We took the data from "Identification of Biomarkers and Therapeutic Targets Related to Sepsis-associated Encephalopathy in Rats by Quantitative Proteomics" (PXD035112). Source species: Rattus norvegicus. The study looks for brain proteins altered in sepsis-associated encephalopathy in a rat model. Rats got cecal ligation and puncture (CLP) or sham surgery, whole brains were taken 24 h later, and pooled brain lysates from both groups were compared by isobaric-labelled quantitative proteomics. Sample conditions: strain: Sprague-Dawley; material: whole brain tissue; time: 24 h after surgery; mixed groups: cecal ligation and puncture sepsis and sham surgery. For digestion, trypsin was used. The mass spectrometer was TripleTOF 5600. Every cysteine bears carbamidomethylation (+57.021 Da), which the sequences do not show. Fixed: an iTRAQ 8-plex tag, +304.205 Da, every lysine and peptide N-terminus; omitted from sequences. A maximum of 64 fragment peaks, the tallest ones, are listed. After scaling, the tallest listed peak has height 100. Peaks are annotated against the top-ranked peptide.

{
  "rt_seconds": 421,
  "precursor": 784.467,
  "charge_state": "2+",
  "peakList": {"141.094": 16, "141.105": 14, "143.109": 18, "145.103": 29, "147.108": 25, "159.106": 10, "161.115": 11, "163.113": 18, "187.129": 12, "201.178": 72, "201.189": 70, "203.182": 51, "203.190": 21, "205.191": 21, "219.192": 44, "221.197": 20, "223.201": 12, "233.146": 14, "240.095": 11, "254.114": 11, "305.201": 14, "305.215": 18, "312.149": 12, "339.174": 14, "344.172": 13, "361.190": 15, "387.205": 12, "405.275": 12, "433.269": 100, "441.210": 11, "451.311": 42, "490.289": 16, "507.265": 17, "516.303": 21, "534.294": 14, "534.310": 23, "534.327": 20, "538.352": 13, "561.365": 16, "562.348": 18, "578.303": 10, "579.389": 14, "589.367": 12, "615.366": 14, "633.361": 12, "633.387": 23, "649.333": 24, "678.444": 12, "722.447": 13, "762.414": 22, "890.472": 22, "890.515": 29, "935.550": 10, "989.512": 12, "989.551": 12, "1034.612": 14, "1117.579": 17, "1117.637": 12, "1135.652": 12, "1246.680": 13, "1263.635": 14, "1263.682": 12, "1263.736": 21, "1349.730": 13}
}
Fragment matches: 451.311 [y(1) +K], 678.444 [y(3) +VQ], 935.550 [y(5) +EQ], 1034.612 [y(6) +V], 1135.652 [y(7) +T], 433.269 [b(1) +Q], 534.327 [b(2) +T], 633.387 [b(3) +V], 890.472 [b(5) +EQ], 989.551 [b(6) +V], 1117.637 [b(7) +Q], 561.365 [y(2)-H2O], 562.348 [y(2)-NH3], 516.303 [b(2)-H2O], 615.366 [b(3)-H2O], 405.275 [a(1)]
Shortlist:
  QTVEQVQK (prob. 0.99)
Formula: C54[13C]14H118N18[15N]2O21; Matched intensity: 28%; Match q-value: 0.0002; Protein match: PHD finger protein 24 (Phf24, A0A8I6GMB9); Measured neutral mass: 1566.919 Da; Residues the ladder does not order: E4-Q5